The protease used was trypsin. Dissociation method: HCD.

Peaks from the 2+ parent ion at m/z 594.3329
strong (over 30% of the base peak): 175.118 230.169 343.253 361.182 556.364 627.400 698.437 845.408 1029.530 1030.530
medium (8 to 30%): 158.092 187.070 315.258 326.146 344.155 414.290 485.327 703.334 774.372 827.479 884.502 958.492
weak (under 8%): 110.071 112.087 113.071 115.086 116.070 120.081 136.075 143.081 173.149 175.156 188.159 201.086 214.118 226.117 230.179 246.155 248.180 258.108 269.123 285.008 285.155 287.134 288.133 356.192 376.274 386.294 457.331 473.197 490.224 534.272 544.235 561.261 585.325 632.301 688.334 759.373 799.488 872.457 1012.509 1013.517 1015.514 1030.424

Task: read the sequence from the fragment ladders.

The precursor is at m/z 594.3329, its charge is 2+, and its neutral mass is 1186.651 Da.

From the C-terminus, the y series, with water plus one proton (19.018) as its origin:
y1 175.118: +156.100 = R
y? 361.182: +186.064 = tentatively W, or A + D, or E + G, order unknown
y? 490.224: +129.042 = E
y? 561.261: +71.037 = A
y? 632.301: +71.040 = A
y? 703.334: +71.033 = A
y? 774.372: +71.038 = A
y? 845.408: +71.036 = A
Step from the final y ion to the whole peptide (MH+): 342.25 = L/I with the terminal +229.16

Reading from the N-terminal end, the b series starts at a proton (1.007):
b1 343.253: +342.246 = L/I with the terminal +229.16
b2 414.290: +71.037 = A
b3 485.327: +71.037 = A
b4 556.364: +71.037 = A
b5 627.400: +71.036 = A
b6 698.437: +71.037 = A
b7 827.479: +129.042 = E
b8 884.502: +57.023 = G
What is left from the last b ion to MH+ less water: 285.15 = tentatively E + R, or V + W, order unknown

Between the cleavages of b 884.502 and y 175.118, by the precursor mass: 129.05 = E

Peptide match [+229.1629]-LAAAAAEGER; calc. mass 1186.651 Da. The mass differences alone cannot distinguish L from I.

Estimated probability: 0.99
Peak assignments: cleaved tag at 230.169 | y1 at 175.118 | b5 at 627.400 | y9 at 845.408 | y3 at 361.182 | b4 at 556.364 | b1 at 343.253 | b6 at 698.437 | a1 at 315.258 | b3 at 485.327 | b2 at 414.290 | y1-NH3 at 158.092 | y8 at 774.372 | b7 at 827.479 | y7 at 703.334 | y3-NH3 at 344.155 | b8 at 884.502 | internal EG at 187.070 | imm. R-NH3 at 112.087 | y6 at 632.301 | internal AAA at 214.118 | internal AA-CO at 115.086 | parent-H2O++ at 585.325 | a2 at 386.294 | internal AAAA at 285.155 | internal AE at 201.086 | y2-NH3 at 287.134 | internal AA at 143.081 | y4-NH3 at 473.197 | a3 at 457.331 | y5 at 561.261 | y5-NH3 at 544.235 | y4 at 490.224 | internal AEG at 258.108 | a7 at 799.488